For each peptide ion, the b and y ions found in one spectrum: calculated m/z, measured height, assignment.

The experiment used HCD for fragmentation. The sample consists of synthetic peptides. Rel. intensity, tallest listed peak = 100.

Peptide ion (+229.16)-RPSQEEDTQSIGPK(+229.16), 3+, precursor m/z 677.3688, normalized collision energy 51
193.639 2 b1 2+
237.168 14 y2 2+
285.682 7 b3 2+
349.711 9 b4 2+
376.276 100 y1
386.271 37 b1
414.232 19 b5 2+
473.328 54 y2
478.754 20 b6 2+
483.324 3 b2
530.350 71 y3
536.267 75 b7 2+
570.356 16 b3
586.791 6 b8 2+
643.434 7 y4
650.820 3 b9 2+
698.415 6 b4
730.466 6 y5
774.391 2 y12 2+
827.457 9 b5
956.500 9 b6
1071.527 30 b7
1172.574 2 b8
1300.633 1 b9

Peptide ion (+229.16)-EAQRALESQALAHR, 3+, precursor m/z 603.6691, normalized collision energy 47
175.119 100 y1
312.178 13 y2
357.708 14 b4 2+
359.213 28 b1
383.215 14 y3
393.227 5 b5 2+
430.250 35 b2
449.769 4 b6 2+
496.299 10 y4
514.290 14 b7 2+
557.806 10 b8 2+
558.308 23 b3
567.336 15 y5
621.836 46 b9 2+
626.349 2 y11 2+
657.354 31 b10 2+
695.395 7 y6
713.896 9 b11 2+
714.410 7 b4
725.897 3 y13 2+
749.415 3 b12 2+
782.427 18 y7
911.469 10 y8
1024.553 6 y9
1095.591 8 y10
1114.605 3 b8
1242.664 3 b9
1313.701 4 b10

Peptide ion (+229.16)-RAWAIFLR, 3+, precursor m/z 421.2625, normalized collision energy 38
175.119 100 y1
193.639 35 b1 2+
218.139 3 y3 2+
229.158 10 b2 2+
274.681 1 y4 2+
288.203 21 y2
322.198 10 b3 2+
357.716 45 b4 2+
386.271 5 b1
414.258 73 b5 2+
435.271 84 y3
457.308 5 b2
487.792 41 b6 2+
544.334 8 b7 2+
548.355 44 y4
619.393 32 y5
643.388 4 b3
714.425 15 b4
805.472 7 y6
827.509 13 b5
876.509 8 y7
974.577 3 b6

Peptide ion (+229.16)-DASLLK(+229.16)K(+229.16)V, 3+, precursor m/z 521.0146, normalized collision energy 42
345.197 100 b1
416.234 39 b2
416.805 15 y3 2+
473.347 20 y4 2+
475.344 59 y2
503.266 67 b3
543.850 34 b6 2+
573.405 24 y6 2+
608.923 83 y7 2+
616.350 66 b4
729.434 52 b5
832.602 11 y3
945.686 10 y4

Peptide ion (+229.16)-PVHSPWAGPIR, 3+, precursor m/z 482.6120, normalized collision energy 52
175.119 33 y1
282.179 8 b3 2+
288.203 2 y2
325.695 7 b4 2+
327.223 10 b1
374.221 1 b5 2+
385.256 4 y3
426.291 100 b2
442.277 15 y4
513.314 26 y5
563.350 7 b3
650.382 2 b4
699.394 11 y6
796.446 4 y7

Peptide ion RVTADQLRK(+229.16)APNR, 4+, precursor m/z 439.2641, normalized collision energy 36
175.119 32 y1
179.116 1 b3 2+
256.177 5 b2
357.224 15 b3
386.215 15 y3
404.589 100 y8 3+
407.758 23 y5 2+
428.262 22 b4
456.947 8 b10 3+
457.252 11 y4
470.770 3 b8 2+
500.293 22 y11 3+
527.312 35 b12 3+
533.316 64 y12 3+
543.289 74 b5
671.347 12 b6
749.936 5 y11 2+

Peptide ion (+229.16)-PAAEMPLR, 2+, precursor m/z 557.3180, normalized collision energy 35
175.119 93 y1
288.203 5 y2
385.256 13 y3
398.260 21 b2
469.297 24 b3
516.296 49 y4
598.340 100 b4
645.339 8 y5
716.376 13 y6
729.380 84 b5
787.413 16 y7
826.433 11 b6
939.517 27 b7

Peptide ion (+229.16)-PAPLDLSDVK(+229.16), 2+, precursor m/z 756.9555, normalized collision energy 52
327.223 29 b1
376.276 76 y1
398.260 100 b2
475.344 57 y2
495.313 6 b3
590.371 7 y3
608.397 7 b4
677.403 7 y4
723.424 32 b5
790.487 4 y5
905.514 2 y6
1038.567 2 b8

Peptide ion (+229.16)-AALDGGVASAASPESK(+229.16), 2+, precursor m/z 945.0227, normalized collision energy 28
301.207 20 b1
372.244 20 b2
463.308 40 y2
485.328 20 b3
600.355 100 b4
689.403 40 y4
776.435 20 y5
813.467 20 b7
1289.690 20 y12

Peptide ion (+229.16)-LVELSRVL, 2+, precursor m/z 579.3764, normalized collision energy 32
132.102 4 y1
231.170 12 y2
343.254 33 b1
442.323 32 b2
464.295 100 b6 2+
474.303 5 y4
513.829 32 b7 2+
571.365 44 b3
587.388 28 y5
684.449 24 b4
716.430 16 y6
771.481 10 b5
815.499 33 y7

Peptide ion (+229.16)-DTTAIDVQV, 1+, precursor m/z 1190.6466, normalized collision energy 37
246.145 2 y2
345.197 34 b1
446.245 25 b2
547.292 51 b3
618.330 67 b4
731.414 19 b5
846.457 100 y8
945.509 8 b7
1073.568 3 b8

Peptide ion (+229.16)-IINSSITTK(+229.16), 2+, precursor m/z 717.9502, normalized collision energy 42
343.254 100 b1
376.276 45 y1
456.338 32 b2
477.323 37 y2
570.381 30 b3
578.371 53 y3
657.413 17 b4
691.455 10 y4
744.445 33 b5
778.487 15 y5
857.529 12 b6
865.519 17 y6
958.577 8 b7
979.562 21 y7
1059.625 3 b8
1092.646 16 y8

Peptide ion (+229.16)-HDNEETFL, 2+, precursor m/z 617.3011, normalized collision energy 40
132.102 12 y1
279.170 41 y2
363.174 100 b4 2+
367.229 46 b1
427.696 42 b5 2+
478.220 6 b6 2+
482.256 85 b2
596.299 60 b3
725.342 82 b4
854.384 72 b5
955.432 18 b6

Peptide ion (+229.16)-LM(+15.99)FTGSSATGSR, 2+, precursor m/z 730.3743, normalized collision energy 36
175.119 72 y1
262.151 4 y2
319.172 16 y3
343.254 100 b1
420.220 7 y4
490.290 15 b2
491.257 11 y5
578.289 11 y6
637.358 8 b3
665.321 7 y7
722.343 54 y8
738.406 4 b4
795.427 6 b5
823.390 27 y9
882.459 5 b6
969.491 6 b7
970.459 29 y10
1040.528 5 b8
1117.494 5 y11
1141.576 4 b9
1285.630 3 b11